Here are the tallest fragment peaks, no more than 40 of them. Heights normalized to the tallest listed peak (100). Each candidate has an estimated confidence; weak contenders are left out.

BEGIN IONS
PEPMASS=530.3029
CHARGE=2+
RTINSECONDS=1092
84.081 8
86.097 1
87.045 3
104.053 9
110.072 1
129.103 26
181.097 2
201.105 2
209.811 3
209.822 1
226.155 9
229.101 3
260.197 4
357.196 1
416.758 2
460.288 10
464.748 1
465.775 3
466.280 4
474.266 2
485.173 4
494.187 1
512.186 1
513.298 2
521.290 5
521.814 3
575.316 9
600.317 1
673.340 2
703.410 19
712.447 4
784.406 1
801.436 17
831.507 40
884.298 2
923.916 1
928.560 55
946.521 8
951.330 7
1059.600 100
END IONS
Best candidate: MPKKDARTL
Reliability: 99%
Chemical formula: C45H82N14O13S
Precursor mass error: +0.6 ppm
Cleavages seen: 5 of 8
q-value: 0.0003
Protein's organism: Homo sapiens
Measured neutral mass: 1058.591 Da
Residues the ladder does not order: A6-L9
Peak assignments:
460.288 y4+
575.316 y5+
703.410 y6+
831.507 y7+
928.560 y8+
229.101 b2+
357.196 b3+
600.317 b5+
201.105 a2+
1059.600 p+
226.155 int(PK)
84.081 imm. K-NH3
86.097 imm. L/I
104.053 imm. M

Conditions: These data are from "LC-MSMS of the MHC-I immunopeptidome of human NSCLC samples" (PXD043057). The specimen is from Homo sapiens. Recorded for this sample: material: lung tumor tissue; clinical group: non-small cell lung carcinoma; extract: MHC class I immunoprecipitation (W6/32), eluted peptides. A protease was not used on the sample before the peptides were measured. MS/MS acquired on orbitrap.